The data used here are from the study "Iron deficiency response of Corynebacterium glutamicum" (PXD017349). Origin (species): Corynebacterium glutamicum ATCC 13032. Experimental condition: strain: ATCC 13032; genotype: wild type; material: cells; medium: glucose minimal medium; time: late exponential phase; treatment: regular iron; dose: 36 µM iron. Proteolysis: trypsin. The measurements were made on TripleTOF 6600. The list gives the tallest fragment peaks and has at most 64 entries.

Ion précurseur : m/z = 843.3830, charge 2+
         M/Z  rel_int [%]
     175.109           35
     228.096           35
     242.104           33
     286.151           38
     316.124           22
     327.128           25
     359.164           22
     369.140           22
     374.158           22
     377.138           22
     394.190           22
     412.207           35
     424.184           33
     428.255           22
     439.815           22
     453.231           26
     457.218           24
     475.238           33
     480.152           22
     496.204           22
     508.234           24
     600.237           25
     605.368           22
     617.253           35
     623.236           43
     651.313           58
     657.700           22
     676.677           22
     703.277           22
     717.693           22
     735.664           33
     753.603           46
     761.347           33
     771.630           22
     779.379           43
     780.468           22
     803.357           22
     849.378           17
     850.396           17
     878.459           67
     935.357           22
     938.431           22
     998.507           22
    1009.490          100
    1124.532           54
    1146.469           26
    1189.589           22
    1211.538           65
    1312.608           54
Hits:
1) SGAGTTSDMVQGANFSR, probability 0.90
Elemental formula: C67H108N22O27S | Error: +2.3 ppm | Share of listed intensity explained: 31% | Backbone bonds with an ion: 7 of 16 | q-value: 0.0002 | Protein match: non-specific protein-tyrosine kinase (Cgl0344, Q8NTG3) | Location: 51-67 | Protein's organism: Corynebacterium glutamicum | Neutral mass: 1684.751 Da
Fragment assignments: y6 651.313; y7 779.379; y8 878.459; y9 1009.490; y10 1124.532; b13-NH3 1146.469; y11 1211.538; y12 1312.608